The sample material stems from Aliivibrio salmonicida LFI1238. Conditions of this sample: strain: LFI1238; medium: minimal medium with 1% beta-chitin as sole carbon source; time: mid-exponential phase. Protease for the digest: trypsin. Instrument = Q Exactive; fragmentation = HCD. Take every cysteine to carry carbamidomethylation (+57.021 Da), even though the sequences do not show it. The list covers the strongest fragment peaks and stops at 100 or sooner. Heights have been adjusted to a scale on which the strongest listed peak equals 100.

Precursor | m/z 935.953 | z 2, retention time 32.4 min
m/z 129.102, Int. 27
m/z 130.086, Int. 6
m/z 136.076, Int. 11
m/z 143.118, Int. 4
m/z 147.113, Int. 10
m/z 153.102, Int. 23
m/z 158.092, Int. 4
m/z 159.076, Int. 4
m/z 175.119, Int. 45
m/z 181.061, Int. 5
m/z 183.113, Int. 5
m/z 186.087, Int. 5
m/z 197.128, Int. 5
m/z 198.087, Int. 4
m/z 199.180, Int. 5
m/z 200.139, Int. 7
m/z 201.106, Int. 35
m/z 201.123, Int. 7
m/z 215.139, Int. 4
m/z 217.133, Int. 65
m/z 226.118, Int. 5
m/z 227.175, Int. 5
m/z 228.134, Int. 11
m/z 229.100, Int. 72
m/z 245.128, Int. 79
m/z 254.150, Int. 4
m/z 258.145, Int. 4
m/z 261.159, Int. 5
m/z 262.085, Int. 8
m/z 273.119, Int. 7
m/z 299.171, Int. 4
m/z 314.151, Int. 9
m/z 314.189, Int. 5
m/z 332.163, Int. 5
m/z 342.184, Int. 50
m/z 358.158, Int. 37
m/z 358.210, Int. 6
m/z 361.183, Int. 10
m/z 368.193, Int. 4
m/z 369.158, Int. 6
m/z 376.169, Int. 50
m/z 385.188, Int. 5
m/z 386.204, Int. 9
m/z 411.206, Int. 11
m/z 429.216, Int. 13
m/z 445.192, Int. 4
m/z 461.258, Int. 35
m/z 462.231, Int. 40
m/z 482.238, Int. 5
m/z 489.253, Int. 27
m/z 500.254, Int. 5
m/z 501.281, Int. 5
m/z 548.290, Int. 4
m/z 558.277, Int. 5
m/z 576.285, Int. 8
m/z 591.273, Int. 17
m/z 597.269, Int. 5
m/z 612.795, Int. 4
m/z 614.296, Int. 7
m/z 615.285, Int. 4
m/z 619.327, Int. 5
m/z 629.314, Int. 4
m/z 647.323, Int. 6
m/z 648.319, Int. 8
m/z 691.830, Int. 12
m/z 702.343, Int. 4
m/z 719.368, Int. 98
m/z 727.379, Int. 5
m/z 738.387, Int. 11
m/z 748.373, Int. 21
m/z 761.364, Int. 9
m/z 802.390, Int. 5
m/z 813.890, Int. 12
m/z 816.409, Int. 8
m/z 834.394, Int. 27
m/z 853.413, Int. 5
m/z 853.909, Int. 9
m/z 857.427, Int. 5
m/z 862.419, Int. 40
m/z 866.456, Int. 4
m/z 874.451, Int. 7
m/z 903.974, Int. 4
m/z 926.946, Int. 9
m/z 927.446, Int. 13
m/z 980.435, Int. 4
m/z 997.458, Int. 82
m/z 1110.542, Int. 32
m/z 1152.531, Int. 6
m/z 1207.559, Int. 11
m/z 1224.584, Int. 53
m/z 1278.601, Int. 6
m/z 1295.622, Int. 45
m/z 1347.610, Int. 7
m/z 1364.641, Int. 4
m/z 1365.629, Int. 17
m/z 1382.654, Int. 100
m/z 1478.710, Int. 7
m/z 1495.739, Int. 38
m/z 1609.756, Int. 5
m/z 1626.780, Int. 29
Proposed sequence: FPMLSANIYDKETGER (99%)
Mods: none
Calculated monoisotopic mass: 1869.8931 Da
Protein: 5'-nucleotidase (nutA, B6EHI5)
Protein's organism: Aliivibrio salmonicida
Interpreted peaks: 175.12 y1 | 361.18 y3 | 462.23 y4 | 591.27 y5 | 719.37 y6 | 834.39 y7 | 997.46 y8 | 1110.54 y9 | 1224.58 y10 | 612.80 y10^2 | 1295.62 y11 | 648.32 y11^2 | 1382.65 y12 | 691.83 y12^2 | 1495.74 y13 | 748.37 y13^2 | 1626.78 y14 | 813.89 y14^2 | 862.42 y15^2 | 245.13 b2 | 376.17 b3 | 489.25 b4 | 576.29 b5 | 647.32 b6 | 761.36 b7 | 874.45 b8 | 1152.53 b10 | 158.09 y1-NH3 | 702.34 y6-NH3 | 980.44 y8-NH3 | 1207.56 y10-NH3 | 1278.60 y11-NH3 | 1364.64 y12-H2O | 1365.63 y12-NH3 | 1478.71 y13-NH3 | 1609.76 y14-NH3 | 853.41 y15-H2O^2 | 853.91 y15-NH3^2 | 358.16 b3-H2O | 558.28 b5-H2O | 629.31 b6-H2O | 857.43 b8-NH3 | 217.13 a2 | 461.26 a4 | 548.29 a5 | 619.33 a6 | 926.95 precursor-H2O^2 | 927.45 precursor-NH3^2 | 159.08 int SA | 183.11 int LS-H2O | 186.09 int AN | 200.14 int NI-CO | 201.11 int PM-CO | 201.12 int LS | 228.13 int NI | 229.10 int PM | 258.15 int KE | 273.12 int SAN | 299.17 int ANI | 314.15 int MLS-H2O | 332.16 int MLS | 342.18 int PML | 386.20 int LSAN | 429.22 int PMLS | 500.25 int PMLSA | 614.30 int PMLSAN | 136.08 imm. Y